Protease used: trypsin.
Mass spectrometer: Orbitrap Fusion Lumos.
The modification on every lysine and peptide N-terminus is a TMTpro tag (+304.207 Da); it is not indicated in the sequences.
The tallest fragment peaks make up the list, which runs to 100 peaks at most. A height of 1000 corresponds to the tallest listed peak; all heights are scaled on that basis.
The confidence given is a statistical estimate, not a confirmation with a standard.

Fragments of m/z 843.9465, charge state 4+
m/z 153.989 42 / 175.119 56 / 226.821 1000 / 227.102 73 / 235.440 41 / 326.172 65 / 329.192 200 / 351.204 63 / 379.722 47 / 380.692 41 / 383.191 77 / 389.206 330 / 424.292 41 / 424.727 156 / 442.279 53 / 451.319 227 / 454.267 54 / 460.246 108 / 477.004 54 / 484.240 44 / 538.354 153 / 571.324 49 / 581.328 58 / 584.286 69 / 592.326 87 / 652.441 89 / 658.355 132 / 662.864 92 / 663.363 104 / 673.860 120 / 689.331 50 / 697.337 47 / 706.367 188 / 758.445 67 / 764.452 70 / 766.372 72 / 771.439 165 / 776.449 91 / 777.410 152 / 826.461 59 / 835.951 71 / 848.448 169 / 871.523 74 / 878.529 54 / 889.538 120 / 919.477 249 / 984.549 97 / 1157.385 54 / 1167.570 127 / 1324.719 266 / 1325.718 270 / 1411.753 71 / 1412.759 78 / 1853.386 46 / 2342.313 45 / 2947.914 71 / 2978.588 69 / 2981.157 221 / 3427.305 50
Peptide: SAENAAAM[+15.9949]TPEVGVVTLSPGSVNVLSELPGR
ID confidence: 99%
Chemical formula: C138[13C]7H243N37[15N]2O50S; Calculated monoisotopic mass: 3371.7567 Da; Precursor error: +0.0 ppm; Residues whose order the peaks leave open: S1-E3, M8-T9, P10-L17, P19-V22, N23-V24, P29-G30
Assignments: 175.119 y1, 326.172 internal PEV, 329.192 y3, 383.191 internal PEVG, 442.279 y4, 571.324 y5, 581.328 internal PEVGVV, 592.326 b3, 658.355 y6, 662.864 y13²⁺, 663.363 y13²⁺+i, 689.331 b4-NH3, 706.367 b4, 771.439 y7, 777.410 b5, 848.448 b6, 919.477 b7, 984.549 y9, 1167.570 b9, 1324.719 y13, 1325.718 y13+i, 1411.753 y14, 1412.759 y14+i